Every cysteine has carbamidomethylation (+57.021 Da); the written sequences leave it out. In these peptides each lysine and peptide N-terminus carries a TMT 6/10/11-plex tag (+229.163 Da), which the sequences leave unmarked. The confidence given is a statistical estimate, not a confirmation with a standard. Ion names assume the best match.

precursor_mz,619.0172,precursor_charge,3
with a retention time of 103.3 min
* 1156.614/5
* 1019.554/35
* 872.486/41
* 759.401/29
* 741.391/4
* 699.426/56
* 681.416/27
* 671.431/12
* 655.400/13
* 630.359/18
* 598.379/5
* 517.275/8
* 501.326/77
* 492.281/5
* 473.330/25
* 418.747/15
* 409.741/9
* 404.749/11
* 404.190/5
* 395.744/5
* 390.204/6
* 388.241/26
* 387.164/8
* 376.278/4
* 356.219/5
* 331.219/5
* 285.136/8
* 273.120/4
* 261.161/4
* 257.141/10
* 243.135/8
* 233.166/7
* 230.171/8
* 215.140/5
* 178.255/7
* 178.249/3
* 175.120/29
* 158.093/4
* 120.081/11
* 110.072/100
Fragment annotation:
175.120  y1 +R
404.190  y3 +ND
517.275  y4 +L
630.359  y5 +L
759.401  y6 +E
872.486  y7 +I
1019.554  y8 +F
1156.614  y9 +H
331.219  b1 +T
388.241  b2 +G
501.326  b3 +I
598.379  b4 +P
699.426  b5 +T
418.747  b6^2 +H
492.281  b7^2 +F
158.093  y1-NH3
273.120  y2-NH3
387.164  y3-NH3
741.391  y6-H2O
681.416  b5-H2O
409.741  b6-H2O^2
473.330  a3
671.431  a5
215.140  internal-IE-CO
233.166  internal-FI-CO
243.135  internal-IE
257.141  internal-HF-CO
261.161  internal-FI
285.136  internal-HF
356.219  internal-IEL
390.204  internal-FIE
110.072  immonium H
120.081  immonium F
230.171  cleaved tag
Best hit: TGIPTHFIELLNDR, probability 0.99
Modified residues: only the fixed ones
Precursor error: +5.1 ppm
From protein: Phosphoribosylaminoimidazole-succinocarboxamide synthase (purC, B8FP01)
Protein positions: 64-77
Species: Desulfitobacterium hafniense
Observed mass: 1854.030 Da
Order not fixed by the main ion series: N12-D13

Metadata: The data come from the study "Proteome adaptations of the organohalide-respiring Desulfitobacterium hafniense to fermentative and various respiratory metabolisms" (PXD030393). Species of origin: Desulfitobacterium hafniense DCB-2. Recorded for this sample: strain: DCB-2; material: cells; extract: OFF-Gel peptide fraction; fraction: 04. Protease used: trypsin. Fragmentation: HCD; instrument: Orbitrap Fusion Lumos.